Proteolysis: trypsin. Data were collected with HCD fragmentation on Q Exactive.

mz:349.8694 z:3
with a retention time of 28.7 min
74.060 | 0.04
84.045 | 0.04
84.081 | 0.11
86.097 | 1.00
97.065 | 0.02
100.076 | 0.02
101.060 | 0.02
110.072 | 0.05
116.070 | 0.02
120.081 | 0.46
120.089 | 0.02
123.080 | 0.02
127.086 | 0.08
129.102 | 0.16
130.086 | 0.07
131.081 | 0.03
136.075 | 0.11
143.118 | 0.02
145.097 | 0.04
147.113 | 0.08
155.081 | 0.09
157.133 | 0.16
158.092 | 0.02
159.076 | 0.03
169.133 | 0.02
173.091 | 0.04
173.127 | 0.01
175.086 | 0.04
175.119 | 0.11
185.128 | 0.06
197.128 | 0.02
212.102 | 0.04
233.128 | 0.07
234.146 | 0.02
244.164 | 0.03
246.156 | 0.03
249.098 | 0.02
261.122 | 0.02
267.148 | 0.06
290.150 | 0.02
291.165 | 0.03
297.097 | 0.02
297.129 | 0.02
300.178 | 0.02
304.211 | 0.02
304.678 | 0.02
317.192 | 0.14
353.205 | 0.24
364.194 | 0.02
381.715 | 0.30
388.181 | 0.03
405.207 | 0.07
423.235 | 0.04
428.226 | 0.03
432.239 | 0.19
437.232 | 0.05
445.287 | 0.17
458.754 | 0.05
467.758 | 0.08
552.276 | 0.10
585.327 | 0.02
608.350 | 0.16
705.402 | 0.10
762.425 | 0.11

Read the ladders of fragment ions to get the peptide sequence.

A neutral mass of 1046.586 Da follows from the precursor at m/z 349.8694 with charge 3+.

y series, C-terminal end first, starting from the mass of water plus a proton (19.018):
y1 175.119: +156.101 = R
y2 246.156: +71.037 = A
y3 317.192: +71.036 = A
y4 445.287: +128.095 = K
y5 608.350: +163.063 = Y
y6 705.402: +97.052 = P
y7 762.425: +57.023 = G
Last y -> MH+ (whole peptide): 285.17 = residues left unassigned

Combined: [285.17]GPYKAAR. These steps give only the mass of each gap.

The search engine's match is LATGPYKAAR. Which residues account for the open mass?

285.17: LAT, 285.169 by calculation
Calculated mass 1046.587 Da; observed 1046.586 Da.

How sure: 99%
Fragment annotation: {"175.12": "y1+", "246.16": "y2+", "317.19": "y3+", "445.29": "y4+", "608.35": "y5+", "304.68": "y5++", "705.40": "y6+", "353.21": "y6++", "762.43": "y7+", "381.72": "y7++", "432.24": "y8++", "467.76": "y9++", "185.13": "b2+", "158.09": "y1-NH3+", "423.24": "y8-H2O++", "458.75": "y9-H2O++", "157.13": "a2+", "127.09": "internal GP-CO", "131.08": "internal TG-CO", "145.10": "internal AT-CO", "155.08": "internal GP", "159.08": "internal TG", "173.09": "internal AT", "233.13": "internal PY-CO", "261.12": "internal PY", "74.06": "immonium T", "84.08": "immonium K-NH3", "86.10": "immonium L/I", "136.08": "immonium Y"}